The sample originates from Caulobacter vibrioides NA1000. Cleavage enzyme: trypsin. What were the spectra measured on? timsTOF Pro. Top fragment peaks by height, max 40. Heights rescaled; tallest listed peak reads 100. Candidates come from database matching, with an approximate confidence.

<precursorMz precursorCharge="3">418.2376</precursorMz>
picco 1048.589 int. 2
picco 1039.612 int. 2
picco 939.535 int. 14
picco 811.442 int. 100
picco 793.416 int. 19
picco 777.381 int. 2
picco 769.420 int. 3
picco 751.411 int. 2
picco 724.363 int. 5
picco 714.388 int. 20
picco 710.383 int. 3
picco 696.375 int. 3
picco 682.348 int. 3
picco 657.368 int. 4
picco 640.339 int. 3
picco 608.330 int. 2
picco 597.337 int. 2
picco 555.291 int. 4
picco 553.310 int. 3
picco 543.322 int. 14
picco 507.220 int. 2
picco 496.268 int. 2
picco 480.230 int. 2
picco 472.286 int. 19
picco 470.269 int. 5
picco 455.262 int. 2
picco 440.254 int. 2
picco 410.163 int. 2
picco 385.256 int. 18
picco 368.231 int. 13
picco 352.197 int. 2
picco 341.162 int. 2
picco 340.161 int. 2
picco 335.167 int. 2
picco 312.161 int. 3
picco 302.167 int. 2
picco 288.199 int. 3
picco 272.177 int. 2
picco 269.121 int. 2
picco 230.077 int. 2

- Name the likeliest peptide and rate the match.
  VDVKPGNASPLR
ID confidence: firm, 99%

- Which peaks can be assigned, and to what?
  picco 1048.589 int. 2 ?
picco 1039.612 int. 2 ?
picco 939.535 int. 14 y9
picco 811.442 int. 100 y8
picco 793.416 int. 19 ?
picco 777.381 int. 2 ?
picco 769.420 int. 3 ?
picco 751.411 int. 2 ?
picco 724.363 int. 5 ?
picco 714.388 int. 20 y7
picco 710.383 int. 3 b7
picco 696.375 int. 3 y7-18
picco 682.348 int. 3 ?
picco 657.368 int. 4 y6
picco 640.339 int. 3 y6-17
picco 608.330 int. 2 ?
picco 597.337 int. 2 ?
picco 555.291 int. 4 ?
picco 553.310 int. 3 ?
picco 543.322 int. 14 y5
picco 507.220 int. 2 ?
picco 496.268 int. 2 ?
picco 480.230 int. 2 ?
picco 472.286 int. 19 y4
picco 470.269 int. 5 y9^2+
picco 455.262 int. 2 y4-17
picco 440.254 int. 2 ?
picco 410.163 int. 2 ?
picco 385.256 int. 18 y3
picco 368.231 int. 13 y3-17
picco 352.197 int. 2 ?
picco 341.162 int. 2 ?
picco 340.161 int. 2 int(PGNA)
picco 335.167 int. 2 ?
picco 312.161 int. 3 ?
picco 302.167 int. 2 ?
picco 288.199 int. 3 y2
picco 272.177 int. 2 ?
picco 269.121 int. 2 ?
picco 230.077 int. 2 ?

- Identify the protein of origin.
  Large ribosomal subunit protein uL2 (rplB, B8H4D7), residues 122 to 133.

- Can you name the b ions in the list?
  b7.